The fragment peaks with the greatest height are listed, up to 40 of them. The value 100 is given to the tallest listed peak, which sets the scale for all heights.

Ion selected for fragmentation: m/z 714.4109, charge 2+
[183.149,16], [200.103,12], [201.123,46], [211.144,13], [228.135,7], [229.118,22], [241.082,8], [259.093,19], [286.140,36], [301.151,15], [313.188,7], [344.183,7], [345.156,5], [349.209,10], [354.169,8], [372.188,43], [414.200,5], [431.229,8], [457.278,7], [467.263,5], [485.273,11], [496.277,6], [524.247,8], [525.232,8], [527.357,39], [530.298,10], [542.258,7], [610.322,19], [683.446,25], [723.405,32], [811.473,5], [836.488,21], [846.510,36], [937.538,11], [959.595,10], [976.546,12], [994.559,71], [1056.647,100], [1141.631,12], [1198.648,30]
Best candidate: [+27.9949]-ETLPLYGVPIAVK
How sure: moderate, 70%
Other candidates: ET[+27.9949]LPLYGVPIAVK, very low, 15%
Source protein: Urea amidolyase (DUR1,2, P32528); Residues: 75-87; Neutral mass: 1426.807 Da
Annotation, taking the likeliest candidate:
y10 1056.647
y5 527.357
y8 846.510
y7 683.446
b2 259.093
int(PLYGV) 530.298
y9 959.595
b3-H2O 354.169
b2-H2O 241.082
int(PLYG) 431.229
a3 344.183

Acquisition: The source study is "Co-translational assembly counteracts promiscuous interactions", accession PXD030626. Source species: Saccharomyces cerevisiae. The study asks whether structural motifs in yeast nucleoporins drive co-translational assembly of nuclear pore subcomplexes. Quantitative mass spectrometry of StrepII-tagged Nsp1 pull-downs compared complex composition between Nup57 wild-type and Nup57 mutant strains (alpha-beta domain deletion and CCS1 chimeras with Nup82). Experimental condition: material: affinity pull-down eluate. The proteins underwent trypsin digestion. Data acquired on Orbitrap Fusion Lumos. The peak lists were processed by MaxQuant, which moves fragments of known charge to their 1+ m/z.